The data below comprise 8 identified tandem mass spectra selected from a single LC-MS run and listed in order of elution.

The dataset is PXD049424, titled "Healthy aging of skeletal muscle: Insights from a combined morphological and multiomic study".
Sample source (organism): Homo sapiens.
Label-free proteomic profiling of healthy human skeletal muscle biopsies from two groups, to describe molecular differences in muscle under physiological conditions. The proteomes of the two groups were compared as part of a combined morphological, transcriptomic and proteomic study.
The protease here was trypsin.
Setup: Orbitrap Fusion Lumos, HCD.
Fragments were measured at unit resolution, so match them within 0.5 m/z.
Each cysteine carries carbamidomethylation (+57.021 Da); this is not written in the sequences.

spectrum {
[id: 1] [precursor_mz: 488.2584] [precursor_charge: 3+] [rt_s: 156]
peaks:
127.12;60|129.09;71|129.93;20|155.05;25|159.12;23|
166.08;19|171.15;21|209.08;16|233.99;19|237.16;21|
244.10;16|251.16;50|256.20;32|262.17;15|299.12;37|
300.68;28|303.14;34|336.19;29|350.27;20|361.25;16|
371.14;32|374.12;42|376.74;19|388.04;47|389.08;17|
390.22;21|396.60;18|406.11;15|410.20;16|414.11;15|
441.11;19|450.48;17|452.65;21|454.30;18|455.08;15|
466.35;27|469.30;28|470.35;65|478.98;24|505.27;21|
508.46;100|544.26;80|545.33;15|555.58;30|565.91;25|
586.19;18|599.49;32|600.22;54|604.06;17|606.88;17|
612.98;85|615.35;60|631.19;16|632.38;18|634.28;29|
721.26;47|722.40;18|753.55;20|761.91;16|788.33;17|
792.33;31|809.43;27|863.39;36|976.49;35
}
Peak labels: 129.09 y1-18, 244.10 y2-18 or b4^2, 251.16 b2, 262.17 y2, 300.68 b5^2, 336.19 b6^2, 361.25 y6^2, 390.22 y3, 396.60 y7^2, 469.30 b4-18, 505.27 y4, 600.22 b5, 606.88 y11^2, 634.28 y5, 721.26 y6, 722.40 y6 isotope, 792.33 y7, 863.39 y8, 976.49 y9
Call: LHHVLAASEDKDK (confidence 99%)
Calculated mass: 1461.7576 Da
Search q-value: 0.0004

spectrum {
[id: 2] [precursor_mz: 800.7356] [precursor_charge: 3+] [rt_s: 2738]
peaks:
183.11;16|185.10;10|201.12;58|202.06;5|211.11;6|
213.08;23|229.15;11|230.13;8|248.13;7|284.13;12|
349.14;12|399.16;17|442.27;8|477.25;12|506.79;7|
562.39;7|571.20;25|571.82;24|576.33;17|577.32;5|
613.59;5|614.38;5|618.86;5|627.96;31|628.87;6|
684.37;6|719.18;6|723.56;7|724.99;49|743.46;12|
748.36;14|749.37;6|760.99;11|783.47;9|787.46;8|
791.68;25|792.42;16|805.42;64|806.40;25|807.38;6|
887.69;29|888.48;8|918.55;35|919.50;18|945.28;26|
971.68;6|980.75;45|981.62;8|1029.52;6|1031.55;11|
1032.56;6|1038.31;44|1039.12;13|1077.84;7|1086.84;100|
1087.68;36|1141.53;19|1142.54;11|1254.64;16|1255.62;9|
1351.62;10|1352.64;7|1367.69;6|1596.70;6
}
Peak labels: 201.12 a2, 211.11 b2-18, 229.15 b2, 248.13 y2, 349.14 y3, 477.25 y4, 571.82 y11-18^2, 576.33 y5, 577.32 y5 isotope, 723.56 y13^2, 724.99 y20^3, 748.36 y7, 749.37 y7 isotope, 787.46 y14^2 or y8-18, 805.42 y8, 806.40 y8 isotope, 887.69 y16^2, 918.55 y9, 919.50 y9 isotope, 945.28 y17^2, 971.68 y18-18^2, 980.75 y18^2, 1031.55 y10, 1032.56 y10 isotope, 1038.31 y19^2, 1086.84 y20^2, 1351.62 b12-18
Call: EVPDADSLQREEIIGGDVQTTK (confidence 99%)
Calculated mass: 2399.1816 Da
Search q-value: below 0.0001

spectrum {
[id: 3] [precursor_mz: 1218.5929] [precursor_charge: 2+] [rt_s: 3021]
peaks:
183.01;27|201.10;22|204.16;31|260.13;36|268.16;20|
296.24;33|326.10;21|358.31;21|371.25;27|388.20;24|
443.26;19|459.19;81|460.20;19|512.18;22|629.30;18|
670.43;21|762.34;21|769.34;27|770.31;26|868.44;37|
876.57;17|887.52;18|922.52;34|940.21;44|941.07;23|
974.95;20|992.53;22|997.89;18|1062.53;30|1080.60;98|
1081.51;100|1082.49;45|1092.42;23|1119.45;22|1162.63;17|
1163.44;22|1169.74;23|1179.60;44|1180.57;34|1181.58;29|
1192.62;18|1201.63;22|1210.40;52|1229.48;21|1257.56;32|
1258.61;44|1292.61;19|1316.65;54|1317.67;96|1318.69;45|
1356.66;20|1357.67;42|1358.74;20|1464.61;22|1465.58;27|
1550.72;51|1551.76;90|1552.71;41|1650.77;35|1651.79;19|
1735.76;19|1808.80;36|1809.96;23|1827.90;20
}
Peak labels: 183.01 b2-18, 201.10 b2, 260.13 y2, 296.24 b3-18, 371.25 y3-17, 388.20 y3, 443.26 b4, 459.19 y4, 460.20 y4 isotope, 629.30 b6, 762.34 y7, 769.34 b8-18, 868.44 b9-18, 922.52 y8, 940.21 y18^2, 997.89 y19^2, 1080.60 y10, 1162.63 y11-17, 1179.60 y11, 1180.57 y11 isotope, 1210.40 parent-17^2, 1257.56 b12, 1316.65 y12, 1356.66 b13, 1550.72 y14
Call: VTLEDAGTVSFHVGTCSSEAQLK (confidence 99%)
Calculated mass: 2435.1639 Da
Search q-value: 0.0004

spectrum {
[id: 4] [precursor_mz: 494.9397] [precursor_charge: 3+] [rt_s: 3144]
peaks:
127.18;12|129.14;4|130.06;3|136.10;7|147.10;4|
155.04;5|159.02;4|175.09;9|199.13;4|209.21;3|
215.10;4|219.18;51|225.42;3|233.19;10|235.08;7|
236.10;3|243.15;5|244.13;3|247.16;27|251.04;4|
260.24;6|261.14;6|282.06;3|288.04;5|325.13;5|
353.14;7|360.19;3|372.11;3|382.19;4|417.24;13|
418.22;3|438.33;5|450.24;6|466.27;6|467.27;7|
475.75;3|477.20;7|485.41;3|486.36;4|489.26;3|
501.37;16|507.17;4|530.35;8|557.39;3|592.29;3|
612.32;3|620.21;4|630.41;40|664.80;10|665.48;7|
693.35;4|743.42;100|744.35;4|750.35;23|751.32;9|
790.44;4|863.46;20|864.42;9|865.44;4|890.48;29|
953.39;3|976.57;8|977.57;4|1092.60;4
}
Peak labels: 127.18 a2, 136.10 Imm-Y, 155.04 b2, 175.09 y1, 417.24 y3, 418.22 y3 isotope, 477.20 b10^2, 507.17 b6, 530.35 y4, 557.39 y9^2, 620.21 b7, 664.80 y12^2, 693.35 y5, 750.35 y6, 751.32 y6 isotope, 790.44 b9, 863.46 y7, 864.42 y7 isotope, 953.39 b10, 976.57 y8, 977.57 y8 isotope
Call: GPGSAHILGYLIER (confidence 99%)
Calculated mass: 1481.7991 Da
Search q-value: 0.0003

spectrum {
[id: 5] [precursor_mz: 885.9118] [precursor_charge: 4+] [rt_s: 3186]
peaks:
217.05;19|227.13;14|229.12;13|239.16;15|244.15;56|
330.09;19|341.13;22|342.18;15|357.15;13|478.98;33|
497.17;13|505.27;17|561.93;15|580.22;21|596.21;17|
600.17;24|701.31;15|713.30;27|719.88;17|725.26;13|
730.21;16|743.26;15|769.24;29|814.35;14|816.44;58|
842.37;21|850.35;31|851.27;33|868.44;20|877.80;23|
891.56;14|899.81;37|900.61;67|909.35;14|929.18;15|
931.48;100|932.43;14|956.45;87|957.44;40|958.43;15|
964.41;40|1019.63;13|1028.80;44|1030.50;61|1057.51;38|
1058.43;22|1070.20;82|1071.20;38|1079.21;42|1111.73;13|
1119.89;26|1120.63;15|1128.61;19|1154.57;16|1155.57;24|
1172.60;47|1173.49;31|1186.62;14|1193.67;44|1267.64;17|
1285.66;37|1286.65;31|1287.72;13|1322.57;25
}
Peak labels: 227.13 y2-17, 239.16 b2, 244.15 y2, 357.15 y3, 478.98 y8^2, 497.17 b4, 596.21 b5, 713.30 y6-17, 719.88 b18^3, 842.37 y7-17, 850.35 b14^2, 899.81 b15^2, 909.35 b8, 956.45 y8, 957.44 y8 isotope, 964.41 b16^2, 1019.63 b17-18^2, 1028.80 b17^2, 1057.51 y9, 1058.43 y9 isotope, 1070.20 b18-18^2, 1079.21 b18^2, 1128.61 b19^2, 1154.57 y10-18, 1155.57 y10-17, 1172.60 y10, 1173.49 y10 isotope, 1267.64 y11-18, 1285.66 y11, 1286.65 y11 isotope
Call: HTEEVNQASQFHQYVQETVIDTPEDEEIPK (confidence 99%)
Calculated mass: 3539.6329 Da
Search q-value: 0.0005

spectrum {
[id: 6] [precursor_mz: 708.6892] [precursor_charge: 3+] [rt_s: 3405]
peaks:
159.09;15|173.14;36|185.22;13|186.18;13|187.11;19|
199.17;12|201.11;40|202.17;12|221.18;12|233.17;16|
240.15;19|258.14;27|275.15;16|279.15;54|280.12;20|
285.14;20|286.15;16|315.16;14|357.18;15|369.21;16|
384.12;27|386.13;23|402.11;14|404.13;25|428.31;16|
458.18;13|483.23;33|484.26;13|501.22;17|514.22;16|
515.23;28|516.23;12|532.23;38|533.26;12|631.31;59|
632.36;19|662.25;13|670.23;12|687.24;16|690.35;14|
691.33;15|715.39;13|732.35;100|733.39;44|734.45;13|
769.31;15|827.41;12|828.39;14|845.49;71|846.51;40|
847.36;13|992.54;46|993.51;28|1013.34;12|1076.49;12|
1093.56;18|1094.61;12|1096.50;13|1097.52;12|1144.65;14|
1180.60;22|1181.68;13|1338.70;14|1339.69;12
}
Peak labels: 173.14 a2, 201.11 b2, 258.14 y2-17, 275.15 y2, 315.16 b3, 384.12 b4-18, 386.13 y3-18, 402.11 b4, 404.13 y3, 483.23 b5-18, 484.26 b5-18 isotope, 501.22 b5, 514.22 y4-18, 515.23 y4-17, 532.23 y4, 533.26 y4 isotope, 631.31 y5, 632.36 y5 isotope, 670.23 b7-17 or y12^2, 687.24 b7, 732.35 y6, 733.39 y6 isotope, 769.31 b8-17, 827.41 y7-18, 828.39 y7-17, 845.49 y7, 846.51 y7 isotope, 992.54 y8, 993.51 y8 isotope, 1076.49 y9-17, 1093.56 y9, 1094.61 y9 isotope, 1180.60 y10, 1181.68 y10 isotope, 1338.70 y12, 1339.69 y12 isotope
Call: AENSVGEVSASTFLTVQEQK (confidence 99%)
Calculated mass: 2123.0382 Da
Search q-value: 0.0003

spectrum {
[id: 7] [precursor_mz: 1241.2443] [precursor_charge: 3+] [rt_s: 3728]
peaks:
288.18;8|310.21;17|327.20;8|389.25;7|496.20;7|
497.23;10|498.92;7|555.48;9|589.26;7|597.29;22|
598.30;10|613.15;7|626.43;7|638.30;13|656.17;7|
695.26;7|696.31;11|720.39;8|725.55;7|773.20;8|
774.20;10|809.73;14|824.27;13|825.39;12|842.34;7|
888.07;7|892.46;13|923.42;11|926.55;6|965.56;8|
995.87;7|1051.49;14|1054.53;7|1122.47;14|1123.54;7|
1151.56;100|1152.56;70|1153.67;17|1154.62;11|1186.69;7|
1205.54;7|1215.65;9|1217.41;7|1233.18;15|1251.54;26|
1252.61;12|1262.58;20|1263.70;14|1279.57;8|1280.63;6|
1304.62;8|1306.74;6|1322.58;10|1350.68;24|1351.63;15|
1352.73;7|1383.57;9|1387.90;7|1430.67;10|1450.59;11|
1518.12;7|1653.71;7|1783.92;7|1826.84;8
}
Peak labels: 310.21 y2, 327.20 b3-18, 496.20 y3, 597.29 y4, 598.30 y4 isotope, 626.43 b11^2, 695.26 b6, 696.31 y5, 725.55 y12^2, 824.27 b7, 825.39 y6, 892.46 b17^2, 923.42 b8, 926.55 y7, 1051.49 b9, 1054.53 y8, 1122.47 b10, 1123.54 b10 isotope, 1151.56 y9, 1152.56 y9 isotope, 1186.69 b22^2, 1251.54 b11, 1252.61 b11 isotope, 1262.58 y10-17, 1263.70 y10-17 isotope, 1279.57 y10, 1280.63 y10 isotope, 1304.62 b12-18, 1322.58 b12, 1350.68 y11, 1783.92 b17
Call: EQSVHNEVQAEAGTTAMLSCEVAQPQTEVTWYK (confidence 99%)
Calculated mass: 3720.7036 Da
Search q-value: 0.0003

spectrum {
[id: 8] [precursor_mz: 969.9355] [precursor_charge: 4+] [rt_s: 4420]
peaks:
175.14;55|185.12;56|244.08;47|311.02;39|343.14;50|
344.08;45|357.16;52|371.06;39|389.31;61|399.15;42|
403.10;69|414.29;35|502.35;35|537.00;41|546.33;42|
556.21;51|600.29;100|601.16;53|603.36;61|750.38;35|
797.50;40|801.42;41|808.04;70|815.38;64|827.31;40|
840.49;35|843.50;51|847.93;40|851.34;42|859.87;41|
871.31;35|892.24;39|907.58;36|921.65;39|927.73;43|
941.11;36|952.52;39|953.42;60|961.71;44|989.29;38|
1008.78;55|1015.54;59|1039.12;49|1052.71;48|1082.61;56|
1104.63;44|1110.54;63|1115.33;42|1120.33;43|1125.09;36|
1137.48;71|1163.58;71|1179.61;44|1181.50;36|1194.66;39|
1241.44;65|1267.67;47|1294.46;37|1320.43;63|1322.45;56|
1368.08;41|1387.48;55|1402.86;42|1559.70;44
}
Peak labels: 175.14 y1, 311.02 b2, 403.10 y3, 502.35 y4, 603.36 y5, 750.38 y6, 851.34 y7, 952.52 y8, 1241.44 y10, 1559.70 y14
Call: FYSAELHDSGQYTFEISNEVGSSSCETTFTVLDR (confidence 90%)
Calculated mass: 3875.7108 Da
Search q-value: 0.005